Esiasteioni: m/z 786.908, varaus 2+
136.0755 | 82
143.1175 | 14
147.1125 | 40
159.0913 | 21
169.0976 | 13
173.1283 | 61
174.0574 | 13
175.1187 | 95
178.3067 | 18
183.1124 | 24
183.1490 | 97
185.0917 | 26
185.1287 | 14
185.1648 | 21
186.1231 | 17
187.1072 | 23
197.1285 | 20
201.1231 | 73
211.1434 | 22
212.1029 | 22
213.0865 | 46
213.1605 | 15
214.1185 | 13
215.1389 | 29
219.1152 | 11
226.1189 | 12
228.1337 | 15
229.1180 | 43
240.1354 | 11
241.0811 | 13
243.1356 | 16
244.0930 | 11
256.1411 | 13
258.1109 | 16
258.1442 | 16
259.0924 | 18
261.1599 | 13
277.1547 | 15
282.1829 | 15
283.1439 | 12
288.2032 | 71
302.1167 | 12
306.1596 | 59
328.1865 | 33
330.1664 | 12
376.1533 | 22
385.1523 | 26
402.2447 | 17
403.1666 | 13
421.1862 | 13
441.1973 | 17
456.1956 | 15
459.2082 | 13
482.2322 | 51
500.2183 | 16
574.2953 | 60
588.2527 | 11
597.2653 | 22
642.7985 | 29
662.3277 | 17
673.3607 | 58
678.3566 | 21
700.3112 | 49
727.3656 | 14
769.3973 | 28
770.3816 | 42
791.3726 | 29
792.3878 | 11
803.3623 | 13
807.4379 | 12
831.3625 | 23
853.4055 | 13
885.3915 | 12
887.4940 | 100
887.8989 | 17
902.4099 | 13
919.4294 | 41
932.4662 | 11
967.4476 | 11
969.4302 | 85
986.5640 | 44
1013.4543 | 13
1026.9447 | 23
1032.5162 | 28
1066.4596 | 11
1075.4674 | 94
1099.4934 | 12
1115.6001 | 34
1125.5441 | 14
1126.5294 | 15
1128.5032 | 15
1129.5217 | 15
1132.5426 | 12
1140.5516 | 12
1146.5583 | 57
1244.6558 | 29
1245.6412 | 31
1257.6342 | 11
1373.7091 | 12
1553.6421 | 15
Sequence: LDVVNLQEQLDMR [0.99]
Monoisotopic mass: 1571.7977 Da
Labelled peaks:
175.12 y1 +R
306.16 y2 +M
421.19 y3 +D
662.33 y5 +QL
791.37 y6 +E
919.43 y7 +Q
1032.52 y8 +L
1146.56 y9 +N
229.12 b2 +LD
328.19 b3 +V
902.41 y7-NH3
1129.52 y9-NH3
201.12 a2

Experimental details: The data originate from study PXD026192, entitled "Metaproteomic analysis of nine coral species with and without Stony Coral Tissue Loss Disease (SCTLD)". The sample: organism: Pseudodiploria clivosa; material: coral nubbin (tissue with skeleton). Protein digestion was performed with trypsin. Instrument = Orbitrap Fusion Lumos.